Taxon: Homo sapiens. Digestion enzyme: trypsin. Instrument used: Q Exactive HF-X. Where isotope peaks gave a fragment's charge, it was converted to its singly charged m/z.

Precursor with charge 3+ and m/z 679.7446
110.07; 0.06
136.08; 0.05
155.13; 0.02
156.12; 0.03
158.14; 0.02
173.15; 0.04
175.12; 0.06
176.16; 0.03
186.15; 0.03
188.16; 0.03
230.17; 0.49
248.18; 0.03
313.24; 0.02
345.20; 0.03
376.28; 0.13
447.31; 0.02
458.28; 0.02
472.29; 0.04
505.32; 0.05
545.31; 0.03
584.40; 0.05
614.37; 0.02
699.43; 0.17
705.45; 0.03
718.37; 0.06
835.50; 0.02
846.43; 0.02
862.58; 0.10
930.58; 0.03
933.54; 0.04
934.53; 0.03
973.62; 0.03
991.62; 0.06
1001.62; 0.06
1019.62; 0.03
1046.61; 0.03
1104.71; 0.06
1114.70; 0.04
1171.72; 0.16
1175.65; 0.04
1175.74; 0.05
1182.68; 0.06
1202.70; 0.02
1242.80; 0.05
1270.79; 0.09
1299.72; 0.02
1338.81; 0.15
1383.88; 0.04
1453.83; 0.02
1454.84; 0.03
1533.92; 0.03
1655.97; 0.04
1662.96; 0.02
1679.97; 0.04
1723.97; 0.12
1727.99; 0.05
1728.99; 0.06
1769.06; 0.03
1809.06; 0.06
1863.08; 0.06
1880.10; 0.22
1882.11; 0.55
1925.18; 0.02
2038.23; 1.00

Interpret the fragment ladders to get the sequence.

The precursor, m/z 679.7446 with charge state 3+, has neutral mass 2036.212 Da.

Here is the y series, read from the C-terminus and starting from water plus a proton (19.018):
y1 376.28: +357.26 = K(+229.16)
y2 505.32: +129.04 = E
y3 862.58: +357.26 = K(+229.16)
y4 991.62: +129.04 = E
y5 1104.71: +113.09 = L/I
y6 1175.74: +71.03 = A
y7 1338.81: +163.07 = Y
y8 1453.83: +115.02 = D
The whole peptide (MH+) lies 583.39 above the last y ion, matching a gap (residues unknown)

b series read N-terminus first; origin at a proton (1.007):
b 584.40: +583.39 = a gap (residues unknown)
b 699.43: +115.03 = D
b 1046.61: +347.18 = a gap (residues unknown)
b 1175.65: +129.04 = E
Between the last b ion and the whole peptide (MH+ - H2O): 843.56 = a gap (residues unknown)

Partial sequence: [583.39 Da]DYALEK(tmt)EK(tmt). Mass does not tell L from I, so L stands for either.

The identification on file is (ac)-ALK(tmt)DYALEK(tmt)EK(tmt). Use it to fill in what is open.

583.39 = (ac)-ALK(tmt) (calculated 583.390)
Calculated mass 2036.213 Da; observed 2036.212 Da.

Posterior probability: 99%
Marked peaks: imm(Y) = 136.08, intact tag = 230.17, y1 = 376.28, y2 = 505.32, b3 = 584.40, b4 = 699.43, y3 = 862.58, y4-H2O = 973.62, y4 = 991.62, b7 = 1046.61, y5 = 1104.71, b8 = 1175.65, y6 = 1175.74, y7 = 1338.81, y8 = 1453.83, y8 iso1 = 1454.84